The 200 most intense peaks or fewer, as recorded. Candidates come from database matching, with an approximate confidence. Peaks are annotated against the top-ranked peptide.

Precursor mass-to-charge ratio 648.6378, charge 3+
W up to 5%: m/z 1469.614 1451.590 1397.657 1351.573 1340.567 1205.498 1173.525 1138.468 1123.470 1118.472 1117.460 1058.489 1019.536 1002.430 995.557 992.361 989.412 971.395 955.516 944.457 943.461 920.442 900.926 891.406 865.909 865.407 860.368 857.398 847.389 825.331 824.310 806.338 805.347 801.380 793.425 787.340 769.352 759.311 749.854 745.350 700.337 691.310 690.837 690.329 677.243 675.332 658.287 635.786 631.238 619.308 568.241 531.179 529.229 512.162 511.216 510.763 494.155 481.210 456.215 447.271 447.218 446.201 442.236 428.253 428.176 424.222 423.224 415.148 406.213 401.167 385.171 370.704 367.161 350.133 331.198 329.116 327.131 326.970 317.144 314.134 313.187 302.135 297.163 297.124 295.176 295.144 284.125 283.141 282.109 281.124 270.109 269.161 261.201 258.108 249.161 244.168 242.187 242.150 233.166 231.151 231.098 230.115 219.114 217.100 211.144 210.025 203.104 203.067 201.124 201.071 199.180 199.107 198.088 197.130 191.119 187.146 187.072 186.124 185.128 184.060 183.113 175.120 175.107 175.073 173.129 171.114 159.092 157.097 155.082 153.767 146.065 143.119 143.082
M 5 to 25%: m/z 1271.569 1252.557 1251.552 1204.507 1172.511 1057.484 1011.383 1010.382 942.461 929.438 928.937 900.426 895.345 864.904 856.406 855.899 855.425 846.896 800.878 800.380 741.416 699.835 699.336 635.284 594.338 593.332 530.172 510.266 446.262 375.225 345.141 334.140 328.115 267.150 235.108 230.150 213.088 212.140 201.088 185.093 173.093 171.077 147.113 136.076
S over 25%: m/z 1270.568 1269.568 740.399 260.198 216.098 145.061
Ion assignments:
- b_2, 145.06
- b_2 M+1, 146.07
- y_1, 147.11
- internal AE-CO, 173.09
- internal DS-CO, 175.07
- internal TT-CO, 175.11
- internal PD-CO, 185.09
- internal AD, 187.07
- internal FA-CO, 191.12
- b_3-H2O, 198.09
- internal AE, 201.09
- internal DS, 203.07
- internal TT, 203.10
- internal TK-H2O, 212.14
- internal PD, 213.09
- b_3, 216.10
- b_3 M+1, 217.10
- internal FA, 219.11
- internal TK, 230.15
- internal ET, 231.10
- internal TK M+1, 231.15
- y_2-H2O, 242.19
- internal GAE, 258.11
- y_2, 260.20
- y_2 M+1, 261.20
- internal FF-CO, 267.15
- internal AET-H2O, 284.13
- internal FF, 295.14
- internal AET, 302.14
- internal TTK-H2O, 313.19
- a_4, 317.14
- b_4-H2O, 327.13
- internal PDD, 328.12
- internal PDD M+1, 329.12
- internal TTK, 331.20
- internal FAD, 334.14
- b_4, 345.14
- internal SDF, 350.13
- y_6++, 370.70
- y_3, 375.23
- internal PDDS, 415.15
- b_5-H2O, 428.18
- y_4-H2O, 428.25
- y_4, 446.26
- internal DFFA, 481.21
- b_6-H2O, 529.23
- internal PDDSD, 530.17
- internal PDDSD M+1, 531.18
- y_5, 593.33
- y_5 M+1, 594.34
- y_11++, 635.28
- y_11++ M+1, 635.79
- b_7, 675.33
- internal PDDSDF, 677.24
- y_12-H2O++, 690.33
- y_12-H2O++ M+1, 690.84
- y_12++, 699.34
- y_12++ M+1, 699.84
- y_12++ M+2, 700.34
- y_6, 740.40
- y_13++, 749.85
- y_14++, 800.38
- y_14++ M+1, 800.88
- y_14++ M+2, 801.38
- y_7, 855.43
- y_15-H2O++, 855.90
- y_15-H2O++ M+1, 856.41
- y_15++, 864.90
- y_15++ M+1, 865.41
- y_15++ M+2, 865.91
- y_16-H2O++, 891.41
- y_16++, 900.43
- y_16++ M+1, 900.93
- y_17++, 928.94
- y_17++ M+1, 929.44
- y_8, 942.46
- y_8 M+1, 943.46
- y_8 M+2, 944.46
- b_10, 1002.43
- y_9, 1057.48
- y_9 M+1, 1058.49
- y_10, 1172.51
- b_12, 1204.51
- y_11-H2O, 1251.55
- y_11-H2O M+1, 1252.56
- y_11, 1269.57
- y_11 M+1, 1270.57
- y_11 M+2, 1271.57
- b_13, 1351.57
- y_12, 1397.66
Proposed sequence: SGAETTKPDDSDFFADLK
P(correct): 0.90
Theoretical neutral mass: 1942.8796 Da
Share of listed intensity explained: 73%
Cleavages seen: 17 of 17
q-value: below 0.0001
Organism: Gibberella zeae

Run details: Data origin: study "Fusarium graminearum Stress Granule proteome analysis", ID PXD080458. Taxonomy: Fusarium graminearum. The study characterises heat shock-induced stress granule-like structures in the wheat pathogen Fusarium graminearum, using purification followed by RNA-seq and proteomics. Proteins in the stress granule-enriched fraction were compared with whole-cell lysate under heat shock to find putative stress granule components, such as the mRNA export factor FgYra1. Conditions of this sample: extract: stress granule-enriched fraction. Peptides were produced with trypsin as the protease. Source instrument: Q Exactive.